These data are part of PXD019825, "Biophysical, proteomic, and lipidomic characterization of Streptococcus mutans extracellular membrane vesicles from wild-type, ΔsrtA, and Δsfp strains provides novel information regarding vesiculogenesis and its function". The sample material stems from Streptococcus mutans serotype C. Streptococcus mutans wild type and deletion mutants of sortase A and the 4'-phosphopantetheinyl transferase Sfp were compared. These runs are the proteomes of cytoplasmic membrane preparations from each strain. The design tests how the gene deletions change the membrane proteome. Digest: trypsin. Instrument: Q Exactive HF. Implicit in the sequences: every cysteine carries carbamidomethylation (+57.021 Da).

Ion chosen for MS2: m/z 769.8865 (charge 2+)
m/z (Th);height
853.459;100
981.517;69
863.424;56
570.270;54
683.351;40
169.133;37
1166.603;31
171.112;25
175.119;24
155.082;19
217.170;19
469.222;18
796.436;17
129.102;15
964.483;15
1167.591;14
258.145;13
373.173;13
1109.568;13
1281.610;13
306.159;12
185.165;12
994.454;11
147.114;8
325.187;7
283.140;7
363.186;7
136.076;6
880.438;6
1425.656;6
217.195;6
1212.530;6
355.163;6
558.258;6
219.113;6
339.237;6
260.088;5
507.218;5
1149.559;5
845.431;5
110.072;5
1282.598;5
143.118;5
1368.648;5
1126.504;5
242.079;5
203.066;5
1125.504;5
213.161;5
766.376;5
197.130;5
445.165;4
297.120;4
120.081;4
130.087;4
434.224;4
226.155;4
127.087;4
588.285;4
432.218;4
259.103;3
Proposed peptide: LGSN(+0.98)GQQGLITYMR [almost certain]
Molecular formula: C65H107N19O22S | Calculated monoisotopic mass: 1537.7559 Da | Share of listed intensity explained: 61% | Protein: DNA topoisomerase 1 (topA, A0AAX1K4Q7) | Position in protein: 305-318 | Neutral mass: 1537.758 Da | Residues whose order the peaks leave open: none
Interpreted peaks:
imm(Y)	136.076
a2	143.118
b2	171.112
y1	175.119
int(SN(+0.98))	203.066
int(GSN(+0.98)-H2O)	242.079
b3	258.145
int(GSN(+0.98))	260.088
y2	306.159
b4-H2O	355.163
b4	373.173
y3	469.222
b6	558.258
y4	570.270
y5	683.351
y6	796.436
y7	853.459
y8-NH3	964.483
y8	981.517
y9	1109.568
y10-NH3	1149.559
y10	1166.603
y11	1281.610
y12	1368.648
y13	1425.656